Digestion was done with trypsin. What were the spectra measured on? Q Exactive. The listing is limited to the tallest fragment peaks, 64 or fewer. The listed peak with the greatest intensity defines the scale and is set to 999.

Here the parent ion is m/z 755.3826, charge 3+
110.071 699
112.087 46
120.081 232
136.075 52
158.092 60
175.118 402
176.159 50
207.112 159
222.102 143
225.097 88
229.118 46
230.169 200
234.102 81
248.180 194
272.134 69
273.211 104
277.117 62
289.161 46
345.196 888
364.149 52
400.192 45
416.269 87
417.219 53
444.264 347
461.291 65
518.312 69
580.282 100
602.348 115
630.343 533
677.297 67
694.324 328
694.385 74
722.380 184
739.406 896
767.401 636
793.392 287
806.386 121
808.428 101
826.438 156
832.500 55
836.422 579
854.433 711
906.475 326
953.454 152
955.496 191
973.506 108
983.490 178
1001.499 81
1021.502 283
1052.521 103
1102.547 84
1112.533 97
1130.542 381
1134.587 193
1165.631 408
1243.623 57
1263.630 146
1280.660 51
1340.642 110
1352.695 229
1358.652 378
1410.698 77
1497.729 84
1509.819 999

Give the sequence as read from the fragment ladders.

A precursor at m/z 755.3826 with charge 3+ means a neutral mass of 2263.126 Da.

For the y series, read from the C-terminus and start from water plus a proton (19.018):
y1 175.118: +156.100 = R
y2 289.161: +114.043 = N
y3 417.219: +128.058 = Q
y4 580.282: +163.063 = Y
y5 694.324: +114.042 = N
y6 793.392: +99.068 = V
y7 906.475: +113.083 = L/I
y8 1021.502: +115.027 = D
y9 1134.587: +113.085 = L/I
y10 1263.630: +129.043 = E
y11 1410.698: +147.068 = F
y12 1497.729: +87.031 = S
Difference between MH+ and the last y ion: 766.40 = an open gap

The b ions, taken from the N-terminus, build up from a proton (1.007):
b1 345.196: +344.189 = D with the terminal +229.16
b2 444.264: +99.068 = V
b3 630.343: +186.079 = W
b4 767.401: +137.058 = H
b5 854.433: +87.032 = S
b6 1001.499: +147.066 = F
b7 1130.542: +129.043 = E
b8 1243.623: +113.081 = L/I
b9 1358.652: +115.029 = D

The match is the peptide [TMT6plex]-DVWHSFELDLVNYQNR. Its calculated mass is 2263.122 Da. The steps do not tell L from I, so the letters chosen there are not shown by the ladders.

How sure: near certain, 99%
Assignments: 175.118 is y1, 289.161 is y2, 417.219 is y3, 580.282 is y4, 694.324 is y5, 793.392 is y6, 906.475 is y7, 1021.502 is y8, 1134.587 is y9, 1263.630 is y10, 1410.698 is y11, 1497.729 is y12, 345.196 is b1, 444.264 is b2, 630.343 is b3, 767.401 is b4, 854.433 is b5, 1001.499 is b6, 1130.542 is b7, 1243.623 is b8, 1358.652 is b9, 158.092 is y1-NH3, 272.134 is y2-NH3, 400.192 is y3-NH3, 677.297 is y5-NH3, 836.422 is b5-H2O, 983.490 is b6-H2O, 1112.533 is b7-H2O, 1340.642 is b9-H2O, 416.269 is a2, 602.348 is a3, 739.406 is a4, 826.438 is a5, 973.506 is a6, 1102.547 is a7, 225.097 is int HS, 229.118 is int LD, 277.117 is int FE, 364.149 is int SFE, 110.071 is immonium H, 112.087 is immonium R-NH3, 120.081 is immonium F, 136.075 is immonium Y, 230.169 is whole tag